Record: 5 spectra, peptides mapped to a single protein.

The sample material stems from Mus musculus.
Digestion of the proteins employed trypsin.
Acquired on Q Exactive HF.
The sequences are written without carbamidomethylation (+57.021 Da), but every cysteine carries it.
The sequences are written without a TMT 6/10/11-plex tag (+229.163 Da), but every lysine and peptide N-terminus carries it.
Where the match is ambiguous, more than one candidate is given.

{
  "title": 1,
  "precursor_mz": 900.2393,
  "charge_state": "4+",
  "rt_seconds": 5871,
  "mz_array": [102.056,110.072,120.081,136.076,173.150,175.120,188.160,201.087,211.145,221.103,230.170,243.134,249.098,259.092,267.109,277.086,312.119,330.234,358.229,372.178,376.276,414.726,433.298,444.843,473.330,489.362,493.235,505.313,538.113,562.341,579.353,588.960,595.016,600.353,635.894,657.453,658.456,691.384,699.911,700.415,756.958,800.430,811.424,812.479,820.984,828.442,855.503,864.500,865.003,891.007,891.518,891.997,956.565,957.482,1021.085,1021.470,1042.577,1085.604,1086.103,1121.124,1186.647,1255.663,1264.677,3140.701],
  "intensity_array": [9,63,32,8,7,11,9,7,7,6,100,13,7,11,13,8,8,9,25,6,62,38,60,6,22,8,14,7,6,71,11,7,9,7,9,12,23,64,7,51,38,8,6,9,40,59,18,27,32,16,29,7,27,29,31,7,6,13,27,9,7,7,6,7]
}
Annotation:
ion	m/z
y(1)	376.276
y(2)	433.298
y(3)	562.341
y(4)	691.384
y(5)	828.442
y(5)++	414.726
y(6)	957.482
b(1)	358.229
b(3)	600.353
b(5)	800.430
b(6)++	579.353
b(7)++	635.894
b(8)++	700.415
b(9)++	756.958
b(10)++	820.984
b(11)++	864.500
b(13)++	956.565
b(14)++	1021.085
b(15)++	1085.604
b(16)++	1121.124
b(19)++	1264.677
y(5)-NH3	811.424
b(10)-NH3++	812.479
b(11)-H2O++	855.503
b(12)-H2O++	891.007
b(19)-H2O++	1255.663
a(1)	330.234
internal-EA	201.087
internal-LE	243.134
internal-EH-H2O	249.098
internal-EE	259.092
internal-EH	267.109
internal-LEE	372.178
immonium E	102.056
immonium H	110.072
intact tag	230.170
b(11)++ 13C	865.003
b(15)++ 13C	1086.103
Putative peptide: QLEAEKLELQSALEEAEASLEHEEGK (confidence 99%)

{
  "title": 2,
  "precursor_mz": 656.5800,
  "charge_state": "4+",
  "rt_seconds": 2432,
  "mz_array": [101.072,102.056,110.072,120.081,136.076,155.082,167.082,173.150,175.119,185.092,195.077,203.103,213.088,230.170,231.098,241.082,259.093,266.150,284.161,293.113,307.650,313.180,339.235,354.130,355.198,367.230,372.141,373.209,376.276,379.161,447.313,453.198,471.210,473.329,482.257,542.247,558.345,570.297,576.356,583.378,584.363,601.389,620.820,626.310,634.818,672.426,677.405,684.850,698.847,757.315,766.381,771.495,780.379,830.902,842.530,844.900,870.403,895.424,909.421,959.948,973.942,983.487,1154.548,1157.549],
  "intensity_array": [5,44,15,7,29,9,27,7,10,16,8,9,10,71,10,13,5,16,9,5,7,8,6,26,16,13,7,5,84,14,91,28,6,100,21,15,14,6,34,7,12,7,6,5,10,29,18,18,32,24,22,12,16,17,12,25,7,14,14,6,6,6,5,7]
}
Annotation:
ion	m/z
y(1)	376.276
y(2)	447.313
y(3)	576.356
y(4)	677.405
b(1)	367.230
b(2)	482.257
b(4)	757.315
b(4)++	379.161
b(5)	870.403
b(6)	983.487
b(7)++	570.297
b(8)++	634.818
b(9)++	698.847
b(10)++	780.379
b(11)++	844.900
b(12)++	909.421
b(13)++	973.942
y(3)-H2O	558.345
b(8)-NH3++	626.310
a(1)	339.235
internal-ET-CO	203.103
internal-ET-H2O	213.088
internal-ET	231.098
internal-EE-H2O	241.082
internal-EE	259.093
internal-YE	293.113
immonium Q	101.072
immonium E	102.056
immonium H	110.072
immonium Y	136.076
intact tag	230.170
Putative peptide: HDCDLLREQYEEETEAK (confidence 90%)

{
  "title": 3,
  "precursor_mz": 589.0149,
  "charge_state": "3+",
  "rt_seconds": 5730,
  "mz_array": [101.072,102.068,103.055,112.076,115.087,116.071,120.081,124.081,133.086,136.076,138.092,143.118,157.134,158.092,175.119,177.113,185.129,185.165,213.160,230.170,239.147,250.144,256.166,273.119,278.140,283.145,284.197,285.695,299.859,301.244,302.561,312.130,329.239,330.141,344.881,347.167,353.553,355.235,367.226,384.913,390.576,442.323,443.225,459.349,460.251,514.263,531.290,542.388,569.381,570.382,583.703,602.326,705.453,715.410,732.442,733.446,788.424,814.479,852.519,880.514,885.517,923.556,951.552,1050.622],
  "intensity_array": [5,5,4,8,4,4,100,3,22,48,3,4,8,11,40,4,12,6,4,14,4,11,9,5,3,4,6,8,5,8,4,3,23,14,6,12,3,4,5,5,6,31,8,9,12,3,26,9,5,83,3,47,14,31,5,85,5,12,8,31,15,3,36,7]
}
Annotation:
ion	m/z
y(1)	175.119
y(3)	347.167
y(4)	460.251
y(5)	531.290
y(6)	602.326
y(7)	715.410
y(8)	814.479
y(9)	885.517
b(1)	329.239
b(2)	442.323
b(3)	570.382
b(4)	733.446
b(5)	880.514
b(6)	951.552
b(7)	1050.622
y(1)-NH3	158.092
y(2)-NH3	273.119
y(3)-NH3	330.141
y(4)-NH3	443.225
y(5)-NH3	514.263
a(1)	301.244
a(3)	542.388
a(4)	705.453
a(5)	852.519
a(6)	923.556
internal-IA-CO	157.134
internal-IA	185.129
internal-VI-CO	185.165
internal-VI	213.160
internal-IAA	256.166
internal-AVI	284.197
internal-AVIA	355.235
immonium Q	101.072
immonium F	120.081
immonium Y	136.076
intact tag	230.170
Putative peptide: VIQYFAVIAAIGDR (confidence 99%)

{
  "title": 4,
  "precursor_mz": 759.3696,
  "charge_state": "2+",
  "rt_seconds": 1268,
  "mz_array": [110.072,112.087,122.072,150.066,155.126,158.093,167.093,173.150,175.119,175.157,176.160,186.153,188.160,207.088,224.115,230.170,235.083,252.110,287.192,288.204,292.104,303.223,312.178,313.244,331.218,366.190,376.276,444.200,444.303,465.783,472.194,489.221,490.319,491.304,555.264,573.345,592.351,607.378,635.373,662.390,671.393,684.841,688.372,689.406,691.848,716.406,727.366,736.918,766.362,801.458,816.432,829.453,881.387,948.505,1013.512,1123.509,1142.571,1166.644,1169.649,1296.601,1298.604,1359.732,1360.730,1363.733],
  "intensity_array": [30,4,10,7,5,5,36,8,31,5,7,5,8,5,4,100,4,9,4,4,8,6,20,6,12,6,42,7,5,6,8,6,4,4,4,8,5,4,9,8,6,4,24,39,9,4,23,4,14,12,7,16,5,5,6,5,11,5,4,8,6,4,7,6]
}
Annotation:
ion	m/z
y(1)	175.119
y(2)	312.178
y(4)	555.264
b(1)	331.218
b(2)	444.303
b(3)	573.345
b(4)	688.372
b(5)	816.432
y(1)-NH3	158.093
y(6)-CH4SO	766.362
y(7)-CH4SO	881.387
y(9)-CH4SO	1123.509
b(7)-CH4SO	1013.512
a(1)	303.223
precursor-CH4SO++	727.366
immonium H	110.072
immonium R-NH3	112.087
intact tag	230.170
Putative peptide: TLEDQM[Oxidation]NEHR (confidence 99%)

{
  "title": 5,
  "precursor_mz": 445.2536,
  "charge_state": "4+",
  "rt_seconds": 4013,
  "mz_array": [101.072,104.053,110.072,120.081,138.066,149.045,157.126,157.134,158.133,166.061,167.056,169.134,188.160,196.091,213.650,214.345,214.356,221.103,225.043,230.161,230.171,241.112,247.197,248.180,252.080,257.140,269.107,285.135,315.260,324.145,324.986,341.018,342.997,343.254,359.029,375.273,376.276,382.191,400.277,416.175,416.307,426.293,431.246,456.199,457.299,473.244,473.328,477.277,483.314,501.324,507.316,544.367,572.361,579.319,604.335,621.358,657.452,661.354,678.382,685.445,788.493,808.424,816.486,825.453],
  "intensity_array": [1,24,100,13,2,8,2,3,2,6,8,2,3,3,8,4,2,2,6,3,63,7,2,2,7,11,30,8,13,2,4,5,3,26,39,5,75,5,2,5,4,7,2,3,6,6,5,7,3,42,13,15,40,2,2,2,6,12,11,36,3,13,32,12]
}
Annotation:
ion	m/z
y(1)	376.276
y(2)	507.316
y(3)	621.358
y(4)	678.382
y(5)	825.453
b(1)	343.254
b(3)	501.324
b(4)	572.361
b(5)	685.445
b(6)	816.486
b(7)++	477.277
b(9)++	579.319
y(3)-NH3	604.335
y(4)-NH3	661.354
y(5)-NH3	808.424
y(6)-NH3++	473.244
b(2)-H2O	426.293
b(3)-H2O	483.314
a(1)	315.260
a(2)	416.307
a(3)	473.328
a(4)	544.367
a(5)	657.452
a(6)	788.493
internal-MH-CO	241.112
internal-HF-CO	257.140
internal-MH	269.107
internal-HF	285.135
internal-IMH	382.191
internal-MHF	416.175
internal-HFGN	456.199
immonium M	104.053
immonium H	110.072
immonium F	120.081
intact tag	230.171
Putative peptide: LTGAIMHFGNMK (confidence 99%)

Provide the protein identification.
Myosin-7 (Myh7, Q91Z83).